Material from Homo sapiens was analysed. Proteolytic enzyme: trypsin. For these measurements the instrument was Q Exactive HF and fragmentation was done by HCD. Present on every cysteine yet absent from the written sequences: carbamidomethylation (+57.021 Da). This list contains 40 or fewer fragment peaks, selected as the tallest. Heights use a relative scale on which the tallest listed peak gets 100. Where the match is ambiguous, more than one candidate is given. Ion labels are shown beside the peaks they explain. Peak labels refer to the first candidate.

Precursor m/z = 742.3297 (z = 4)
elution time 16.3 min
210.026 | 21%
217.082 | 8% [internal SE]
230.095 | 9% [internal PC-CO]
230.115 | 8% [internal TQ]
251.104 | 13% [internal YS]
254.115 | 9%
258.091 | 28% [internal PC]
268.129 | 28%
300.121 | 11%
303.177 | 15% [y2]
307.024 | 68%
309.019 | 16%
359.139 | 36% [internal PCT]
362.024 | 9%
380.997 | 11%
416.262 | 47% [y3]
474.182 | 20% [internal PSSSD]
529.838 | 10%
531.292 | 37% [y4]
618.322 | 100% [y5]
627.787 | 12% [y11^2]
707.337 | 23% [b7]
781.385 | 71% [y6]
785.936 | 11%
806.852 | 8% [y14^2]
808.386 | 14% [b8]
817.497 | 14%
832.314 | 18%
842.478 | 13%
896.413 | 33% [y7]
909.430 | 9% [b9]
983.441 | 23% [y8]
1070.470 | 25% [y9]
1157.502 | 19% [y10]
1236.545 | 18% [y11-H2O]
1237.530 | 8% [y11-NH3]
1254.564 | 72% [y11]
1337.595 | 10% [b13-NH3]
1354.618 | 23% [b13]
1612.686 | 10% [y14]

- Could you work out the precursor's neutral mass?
  Neutral mass: 2965.290 Da; formula: (m/z − 1.00728) × 4.

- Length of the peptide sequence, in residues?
  It contains 27 residues.

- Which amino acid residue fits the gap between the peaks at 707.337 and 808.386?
  Gap: 101.049 | Match: threonine (T) | Residue mass: 101.048

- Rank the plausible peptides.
  MKSSSSVTTSETQPCTPSSSDYSDLQR (secure)